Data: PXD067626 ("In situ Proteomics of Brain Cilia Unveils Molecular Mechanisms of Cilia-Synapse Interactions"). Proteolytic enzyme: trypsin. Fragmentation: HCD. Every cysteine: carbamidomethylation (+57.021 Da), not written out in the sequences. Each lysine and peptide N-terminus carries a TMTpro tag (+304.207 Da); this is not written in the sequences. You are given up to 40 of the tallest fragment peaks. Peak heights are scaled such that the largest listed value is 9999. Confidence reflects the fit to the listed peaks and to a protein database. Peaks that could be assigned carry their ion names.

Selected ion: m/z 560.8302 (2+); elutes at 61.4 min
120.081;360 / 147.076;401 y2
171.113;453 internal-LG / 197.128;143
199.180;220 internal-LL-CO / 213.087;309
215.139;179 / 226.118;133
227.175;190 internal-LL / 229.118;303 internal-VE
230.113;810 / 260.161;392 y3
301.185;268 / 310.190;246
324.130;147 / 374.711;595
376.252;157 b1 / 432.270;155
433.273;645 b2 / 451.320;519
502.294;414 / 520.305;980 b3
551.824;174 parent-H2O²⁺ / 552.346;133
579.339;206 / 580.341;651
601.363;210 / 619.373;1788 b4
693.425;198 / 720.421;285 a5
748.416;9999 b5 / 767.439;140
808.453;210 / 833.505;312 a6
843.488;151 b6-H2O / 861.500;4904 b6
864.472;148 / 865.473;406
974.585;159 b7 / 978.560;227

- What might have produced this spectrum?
  AGSVELLGA (99%)

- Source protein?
  Stalled ribosome sensor GCN1 (Gcn1, E9PVA8), residues 1515 to 1523.

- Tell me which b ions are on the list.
  b1, b2, b3, b4, b5, b6 and b7.